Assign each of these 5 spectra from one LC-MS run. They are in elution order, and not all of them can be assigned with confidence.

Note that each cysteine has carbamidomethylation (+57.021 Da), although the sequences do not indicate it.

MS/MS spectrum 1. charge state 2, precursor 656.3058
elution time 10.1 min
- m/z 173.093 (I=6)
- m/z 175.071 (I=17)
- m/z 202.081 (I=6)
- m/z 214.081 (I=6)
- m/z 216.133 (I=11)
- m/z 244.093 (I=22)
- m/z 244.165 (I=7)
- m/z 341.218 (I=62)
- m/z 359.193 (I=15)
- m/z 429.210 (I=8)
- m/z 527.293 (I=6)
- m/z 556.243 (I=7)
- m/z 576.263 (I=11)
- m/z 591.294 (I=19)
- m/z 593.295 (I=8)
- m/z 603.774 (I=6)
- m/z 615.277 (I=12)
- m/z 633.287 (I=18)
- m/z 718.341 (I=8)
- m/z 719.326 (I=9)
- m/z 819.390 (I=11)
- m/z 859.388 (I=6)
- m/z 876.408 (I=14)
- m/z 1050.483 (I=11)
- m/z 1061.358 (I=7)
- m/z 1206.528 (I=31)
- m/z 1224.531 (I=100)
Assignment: unassigned

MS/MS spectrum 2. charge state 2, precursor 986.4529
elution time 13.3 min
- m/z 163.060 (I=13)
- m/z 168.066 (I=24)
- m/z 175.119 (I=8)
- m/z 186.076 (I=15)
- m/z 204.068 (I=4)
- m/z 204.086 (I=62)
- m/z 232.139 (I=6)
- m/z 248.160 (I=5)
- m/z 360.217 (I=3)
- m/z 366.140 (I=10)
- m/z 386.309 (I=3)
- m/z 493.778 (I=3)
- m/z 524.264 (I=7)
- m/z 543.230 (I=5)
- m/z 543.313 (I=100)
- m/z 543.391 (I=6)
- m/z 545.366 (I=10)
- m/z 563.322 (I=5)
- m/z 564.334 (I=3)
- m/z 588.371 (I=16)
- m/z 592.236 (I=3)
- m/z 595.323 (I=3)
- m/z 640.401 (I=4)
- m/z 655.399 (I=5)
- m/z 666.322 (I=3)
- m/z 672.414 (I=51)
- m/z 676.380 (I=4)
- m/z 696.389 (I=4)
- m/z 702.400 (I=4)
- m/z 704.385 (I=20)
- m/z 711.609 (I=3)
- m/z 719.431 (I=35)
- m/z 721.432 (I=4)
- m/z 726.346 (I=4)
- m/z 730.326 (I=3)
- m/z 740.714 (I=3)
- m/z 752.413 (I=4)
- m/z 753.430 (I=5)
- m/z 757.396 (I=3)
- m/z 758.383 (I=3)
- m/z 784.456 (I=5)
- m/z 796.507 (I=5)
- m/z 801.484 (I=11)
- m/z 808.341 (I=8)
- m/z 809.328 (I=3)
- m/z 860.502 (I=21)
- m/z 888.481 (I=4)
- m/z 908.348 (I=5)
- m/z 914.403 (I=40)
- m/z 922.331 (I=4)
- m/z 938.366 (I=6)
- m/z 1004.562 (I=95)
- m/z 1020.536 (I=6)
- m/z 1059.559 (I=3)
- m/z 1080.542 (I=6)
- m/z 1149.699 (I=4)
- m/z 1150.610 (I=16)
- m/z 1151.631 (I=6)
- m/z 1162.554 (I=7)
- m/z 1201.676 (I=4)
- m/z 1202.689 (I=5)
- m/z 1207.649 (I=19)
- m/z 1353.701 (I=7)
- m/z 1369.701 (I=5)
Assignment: unknown

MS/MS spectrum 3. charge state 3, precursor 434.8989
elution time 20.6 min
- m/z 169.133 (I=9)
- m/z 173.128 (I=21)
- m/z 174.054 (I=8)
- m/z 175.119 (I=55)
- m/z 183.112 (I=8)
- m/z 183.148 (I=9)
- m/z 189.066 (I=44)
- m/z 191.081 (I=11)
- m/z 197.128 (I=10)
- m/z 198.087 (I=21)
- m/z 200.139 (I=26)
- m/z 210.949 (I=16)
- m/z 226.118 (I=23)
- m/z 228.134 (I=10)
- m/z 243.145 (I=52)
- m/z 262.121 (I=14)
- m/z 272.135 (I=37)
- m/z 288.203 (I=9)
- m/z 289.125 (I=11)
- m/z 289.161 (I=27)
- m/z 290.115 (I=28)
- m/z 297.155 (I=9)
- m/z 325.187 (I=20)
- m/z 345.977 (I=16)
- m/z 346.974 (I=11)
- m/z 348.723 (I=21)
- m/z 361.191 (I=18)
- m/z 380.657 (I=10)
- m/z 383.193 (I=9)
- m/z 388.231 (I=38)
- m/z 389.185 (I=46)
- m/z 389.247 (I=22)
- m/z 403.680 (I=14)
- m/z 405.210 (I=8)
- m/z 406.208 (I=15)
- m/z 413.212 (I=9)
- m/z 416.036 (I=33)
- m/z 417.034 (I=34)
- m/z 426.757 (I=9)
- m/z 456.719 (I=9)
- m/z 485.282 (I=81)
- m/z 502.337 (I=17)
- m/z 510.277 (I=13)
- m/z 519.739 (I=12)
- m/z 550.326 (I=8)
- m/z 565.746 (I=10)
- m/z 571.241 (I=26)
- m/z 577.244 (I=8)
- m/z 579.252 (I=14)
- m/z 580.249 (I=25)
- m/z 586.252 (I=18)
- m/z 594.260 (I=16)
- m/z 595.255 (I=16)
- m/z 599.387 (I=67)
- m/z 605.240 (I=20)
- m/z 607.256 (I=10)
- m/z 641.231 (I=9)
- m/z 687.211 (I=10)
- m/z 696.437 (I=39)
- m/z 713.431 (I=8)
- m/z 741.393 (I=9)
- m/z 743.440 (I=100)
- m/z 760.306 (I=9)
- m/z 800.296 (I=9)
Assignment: not identified

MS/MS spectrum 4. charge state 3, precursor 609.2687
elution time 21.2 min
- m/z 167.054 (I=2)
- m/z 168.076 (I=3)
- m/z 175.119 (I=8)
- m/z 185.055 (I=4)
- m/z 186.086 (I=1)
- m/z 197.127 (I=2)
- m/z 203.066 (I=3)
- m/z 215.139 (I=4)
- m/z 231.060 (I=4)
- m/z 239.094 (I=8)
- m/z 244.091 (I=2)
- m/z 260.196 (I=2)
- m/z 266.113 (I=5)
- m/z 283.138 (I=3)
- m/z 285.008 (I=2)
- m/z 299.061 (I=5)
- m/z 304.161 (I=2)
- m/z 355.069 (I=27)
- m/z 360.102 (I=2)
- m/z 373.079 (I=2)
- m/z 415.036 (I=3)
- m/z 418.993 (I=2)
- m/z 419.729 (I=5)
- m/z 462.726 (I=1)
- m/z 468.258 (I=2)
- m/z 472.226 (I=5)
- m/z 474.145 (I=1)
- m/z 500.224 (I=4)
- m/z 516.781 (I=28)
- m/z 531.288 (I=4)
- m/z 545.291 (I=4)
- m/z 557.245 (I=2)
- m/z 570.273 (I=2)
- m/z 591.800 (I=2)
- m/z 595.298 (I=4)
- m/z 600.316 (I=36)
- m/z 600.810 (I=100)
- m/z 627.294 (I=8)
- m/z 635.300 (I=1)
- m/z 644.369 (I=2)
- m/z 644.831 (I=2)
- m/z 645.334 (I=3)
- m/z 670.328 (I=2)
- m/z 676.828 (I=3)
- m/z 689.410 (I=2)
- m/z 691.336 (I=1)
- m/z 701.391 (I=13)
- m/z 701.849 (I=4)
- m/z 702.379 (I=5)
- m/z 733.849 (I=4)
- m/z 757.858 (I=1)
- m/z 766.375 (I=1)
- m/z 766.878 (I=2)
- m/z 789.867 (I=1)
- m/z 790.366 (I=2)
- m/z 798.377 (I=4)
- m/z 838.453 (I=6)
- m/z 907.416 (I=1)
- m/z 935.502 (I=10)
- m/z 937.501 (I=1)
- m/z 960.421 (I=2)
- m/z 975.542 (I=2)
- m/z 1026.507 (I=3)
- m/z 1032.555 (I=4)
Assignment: unidentified

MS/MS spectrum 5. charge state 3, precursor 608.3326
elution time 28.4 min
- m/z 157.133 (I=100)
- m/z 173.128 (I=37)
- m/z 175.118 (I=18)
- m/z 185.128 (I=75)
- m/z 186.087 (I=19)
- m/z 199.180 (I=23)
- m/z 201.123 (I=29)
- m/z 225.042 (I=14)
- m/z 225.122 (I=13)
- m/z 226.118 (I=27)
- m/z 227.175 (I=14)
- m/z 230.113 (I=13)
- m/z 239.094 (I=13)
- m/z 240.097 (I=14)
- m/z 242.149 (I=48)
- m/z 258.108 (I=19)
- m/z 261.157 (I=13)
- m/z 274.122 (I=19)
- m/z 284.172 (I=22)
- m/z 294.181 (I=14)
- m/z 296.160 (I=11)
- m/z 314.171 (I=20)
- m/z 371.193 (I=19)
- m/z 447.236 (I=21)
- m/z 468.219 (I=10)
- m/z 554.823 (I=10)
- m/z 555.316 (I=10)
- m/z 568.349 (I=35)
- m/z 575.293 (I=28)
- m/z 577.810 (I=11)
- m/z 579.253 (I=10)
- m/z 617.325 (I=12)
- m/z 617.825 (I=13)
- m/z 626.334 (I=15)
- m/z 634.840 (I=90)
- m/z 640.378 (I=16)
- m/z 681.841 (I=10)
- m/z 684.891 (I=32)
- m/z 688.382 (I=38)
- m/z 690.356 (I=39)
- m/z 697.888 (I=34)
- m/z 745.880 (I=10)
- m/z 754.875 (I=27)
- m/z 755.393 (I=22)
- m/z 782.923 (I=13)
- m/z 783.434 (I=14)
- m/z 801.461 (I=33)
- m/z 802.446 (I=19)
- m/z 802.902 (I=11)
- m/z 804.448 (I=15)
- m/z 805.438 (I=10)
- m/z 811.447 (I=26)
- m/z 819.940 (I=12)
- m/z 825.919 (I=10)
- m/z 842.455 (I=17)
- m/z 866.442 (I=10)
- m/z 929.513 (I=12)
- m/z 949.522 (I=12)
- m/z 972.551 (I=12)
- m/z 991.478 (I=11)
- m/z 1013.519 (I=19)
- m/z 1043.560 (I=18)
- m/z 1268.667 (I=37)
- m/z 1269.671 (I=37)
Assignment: unassigned

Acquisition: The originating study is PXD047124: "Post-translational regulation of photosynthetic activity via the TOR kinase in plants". The biological source of the sample is Nicotiana benthamiana. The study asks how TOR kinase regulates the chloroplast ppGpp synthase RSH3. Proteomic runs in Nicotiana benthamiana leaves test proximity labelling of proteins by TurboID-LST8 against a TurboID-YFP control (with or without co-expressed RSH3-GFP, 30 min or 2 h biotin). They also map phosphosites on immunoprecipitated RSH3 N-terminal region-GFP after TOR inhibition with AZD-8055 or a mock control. Sample conditions: material: leaf. For digestion, trypsin was used. Acquisition details: instrument Q Exactive, fragmentation HCD.